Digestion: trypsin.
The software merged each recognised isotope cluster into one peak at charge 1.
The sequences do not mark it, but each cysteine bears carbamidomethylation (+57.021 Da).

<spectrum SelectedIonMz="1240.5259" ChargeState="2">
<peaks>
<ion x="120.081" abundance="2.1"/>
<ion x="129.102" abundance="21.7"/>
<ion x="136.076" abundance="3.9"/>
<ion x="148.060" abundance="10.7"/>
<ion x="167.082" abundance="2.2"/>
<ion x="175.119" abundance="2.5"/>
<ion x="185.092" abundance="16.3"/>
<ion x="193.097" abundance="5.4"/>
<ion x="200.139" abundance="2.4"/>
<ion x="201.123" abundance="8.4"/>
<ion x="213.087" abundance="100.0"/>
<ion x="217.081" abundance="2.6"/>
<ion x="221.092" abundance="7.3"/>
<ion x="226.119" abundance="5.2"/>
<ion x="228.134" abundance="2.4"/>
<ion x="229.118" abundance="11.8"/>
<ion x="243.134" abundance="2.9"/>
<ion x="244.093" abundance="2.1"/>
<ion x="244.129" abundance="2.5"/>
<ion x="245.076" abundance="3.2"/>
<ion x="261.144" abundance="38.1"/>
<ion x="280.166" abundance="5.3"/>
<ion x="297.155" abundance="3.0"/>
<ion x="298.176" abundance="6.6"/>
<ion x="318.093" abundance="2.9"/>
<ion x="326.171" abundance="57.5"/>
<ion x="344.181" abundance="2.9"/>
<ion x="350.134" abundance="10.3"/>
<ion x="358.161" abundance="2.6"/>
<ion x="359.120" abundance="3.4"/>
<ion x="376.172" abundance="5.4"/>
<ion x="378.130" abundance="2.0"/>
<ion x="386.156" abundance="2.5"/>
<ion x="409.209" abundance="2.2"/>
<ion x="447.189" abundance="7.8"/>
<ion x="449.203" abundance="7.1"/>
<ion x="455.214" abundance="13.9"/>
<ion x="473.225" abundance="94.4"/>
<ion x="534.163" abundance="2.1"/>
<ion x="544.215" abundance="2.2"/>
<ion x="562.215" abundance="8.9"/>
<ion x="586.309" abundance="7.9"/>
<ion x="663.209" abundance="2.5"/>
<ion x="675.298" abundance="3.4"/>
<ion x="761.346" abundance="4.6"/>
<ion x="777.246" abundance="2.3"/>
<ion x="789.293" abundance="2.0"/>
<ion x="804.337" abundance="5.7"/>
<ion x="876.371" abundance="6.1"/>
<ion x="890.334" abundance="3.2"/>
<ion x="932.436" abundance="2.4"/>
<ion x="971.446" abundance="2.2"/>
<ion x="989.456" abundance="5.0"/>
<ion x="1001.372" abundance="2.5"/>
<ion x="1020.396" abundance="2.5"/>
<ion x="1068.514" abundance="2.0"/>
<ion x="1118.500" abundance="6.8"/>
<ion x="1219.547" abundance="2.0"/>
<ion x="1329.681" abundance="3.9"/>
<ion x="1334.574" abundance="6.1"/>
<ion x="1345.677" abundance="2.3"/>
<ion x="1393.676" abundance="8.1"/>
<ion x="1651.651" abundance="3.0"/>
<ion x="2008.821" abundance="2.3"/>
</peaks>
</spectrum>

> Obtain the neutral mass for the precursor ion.
First m/z − 1.00728, then × 2: 2479.037 Da.

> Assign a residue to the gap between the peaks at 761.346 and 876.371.
The gap equals 115.025 and corresponds to aspartate (D), which has a residue mass of 115.027.

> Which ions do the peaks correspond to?
473.225  y4
326.171  internal LPD
261.144  y2
455.214  y4-H2O
148.060  y1
350.134  internal SFD
562.215  internal PSFDD
586.309  y5
447.189  internal PSFD
1118.500  b10
1334.574  b12
876.371  b8
376.172  y3
989.456  b9
761.346  b7
359.120  internal DEN
675.298  internal PSFDDL
1651.651  b15
297.155  b3-H2O
243.134  y2-H2O
318.093  internal DSD
344.181  internal LET
358.161  y3-H2O
971.446  b9-H2O
120.081  imm(F)
1219.547  b11
378.130  internal FDD

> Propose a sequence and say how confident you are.
ADKPSFDDLETDSDDENLPDLE
ID confidence: almost certain